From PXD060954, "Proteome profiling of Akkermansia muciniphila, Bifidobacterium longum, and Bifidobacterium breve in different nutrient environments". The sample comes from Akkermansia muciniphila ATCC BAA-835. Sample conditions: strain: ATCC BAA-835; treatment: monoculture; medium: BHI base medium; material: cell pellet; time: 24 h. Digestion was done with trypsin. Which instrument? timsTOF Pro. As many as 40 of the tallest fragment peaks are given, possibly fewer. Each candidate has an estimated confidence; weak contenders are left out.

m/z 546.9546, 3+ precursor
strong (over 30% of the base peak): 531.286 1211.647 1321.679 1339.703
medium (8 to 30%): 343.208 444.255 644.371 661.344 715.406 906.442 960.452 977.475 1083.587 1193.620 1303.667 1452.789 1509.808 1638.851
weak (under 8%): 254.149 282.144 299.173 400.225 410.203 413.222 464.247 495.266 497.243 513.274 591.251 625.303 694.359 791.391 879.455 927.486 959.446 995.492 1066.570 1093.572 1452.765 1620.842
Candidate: EGIQQRPDALSTPAR
ID confidence: 99%
Elemental formula: C68H115N23O24
Monoisotopic mass: 1637.8485 Da
Explained intensity: 79%
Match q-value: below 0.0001
Protein: Sugar transferase (Amuc_2080, B2UPB8)
Organism: Akkermansia muciniphila
Neutral mass: 1637.842 Da
Order not fixed by the main ion series: P7-D8, P13-R15
Peak labels: 343.208 = y3 | 444.255 = y4 | 531.286 = y5 | 644.371 = y6 | 715.406 = y7 | 927.486 = y9 | 464.247 = y9++ | 1083.587 = y10 | 1211.647 = y11 | 1339.703 = y12 | 1452.789 = y13 | 1509.808 = y14 | 995.492 = b9 | 513.274 = y5-H2O | 1066.570 = y10-NH3 | 661.344 = y12-H2O++ | 282.144 = b3-H2O | 410.203 = b4-H2O | 694.359 = b6-H2O | 906.442 = b8-H2O | 977.475 = b9-H2O | 1638.851 = parent | 413.222 = int(QQR) | 497.243 = int(QRPD)